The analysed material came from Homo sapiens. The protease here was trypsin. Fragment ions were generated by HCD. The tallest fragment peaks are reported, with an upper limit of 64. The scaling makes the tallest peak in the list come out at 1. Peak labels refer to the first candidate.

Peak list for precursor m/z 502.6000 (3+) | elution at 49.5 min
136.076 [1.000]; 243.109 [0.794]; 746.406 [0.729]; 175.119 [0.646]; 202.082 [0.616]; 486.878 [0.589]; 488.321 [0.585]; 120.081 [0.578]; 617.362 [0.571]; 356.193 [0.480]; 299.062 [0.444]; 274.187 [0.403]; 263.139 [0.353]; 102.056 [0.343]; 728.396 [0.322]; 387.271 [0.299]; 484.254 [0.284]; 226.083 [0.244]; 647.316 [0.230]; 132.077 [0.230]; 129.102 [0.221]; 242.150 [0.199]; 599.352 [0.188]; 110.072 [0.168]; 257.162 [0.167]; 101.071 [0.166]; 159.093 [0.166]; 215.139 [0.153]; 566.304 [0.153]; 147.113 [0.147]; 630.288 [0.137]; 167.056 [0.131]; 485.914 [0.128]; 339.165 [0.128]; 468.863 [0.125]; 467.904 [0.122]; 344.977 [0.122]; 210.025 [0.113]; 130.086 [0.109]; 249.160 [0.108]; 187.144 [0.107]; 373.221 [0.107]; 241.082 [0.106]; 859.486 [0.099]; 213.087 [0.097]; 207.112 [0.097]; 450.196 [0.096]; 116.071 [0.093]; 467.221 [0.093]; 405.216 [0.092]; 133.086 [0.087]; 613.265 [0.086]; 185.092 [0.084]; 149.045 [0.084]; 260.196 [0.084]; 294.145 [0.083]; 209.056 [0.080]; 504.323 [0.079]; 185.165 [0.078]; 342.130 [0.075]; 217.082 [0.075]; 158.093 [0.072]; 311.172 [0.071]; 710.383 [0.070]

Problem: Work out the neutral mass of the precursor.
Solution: The value is 1504.778 Da, the product of (m/z − 1.00728) and 3.

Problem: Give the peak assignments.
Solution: 175.119: y1+ +R, 274.187: y2+ +V, 387.271: y3+ +L, 488.321: y4+ +T, 617.362: y5+ +E, 746.406: y6+ +E, 859.486: y7+ +L, 243.109: b2+ +NQ, 356.193: b3+ +L, 484.254: b4+ +Q, 647.316: b5+ +Y, 158.093: y1-NH3+, 257.162: y2-NH3+, 599.352: y5-H2O+, 728.396: y6-H2O+, 226.083: b2-NH3+, 339.165: b3-NH3+, 467.221: b4-NH3+, 630.288: b5-NH3+, 187.144: TL-CO internal, 215.139: TL internal, 242.150: QL internal, 405.216: LQY internal, 101.071: Imm-Q, 102.056: Imm-E, 136.076: Imm-Y

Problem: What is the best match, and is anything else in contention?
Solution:
1. NQLQYLEETLVR: 90%

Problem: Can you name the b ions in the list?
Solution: b2, b3, b4 and b5.

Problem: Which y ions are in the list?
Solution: y1, y2, y3, y4, y5, y6 and y7.

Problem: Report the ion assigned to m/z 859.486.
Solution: Ion y7+ is the peak at m/z 859.486: the last 7 residues (LEETLVR), charge 1+.

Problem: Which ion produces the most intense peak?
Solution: Ion: Imm-Y. m/z: 136.076. Corresponds to the immonium ion of tyrosine.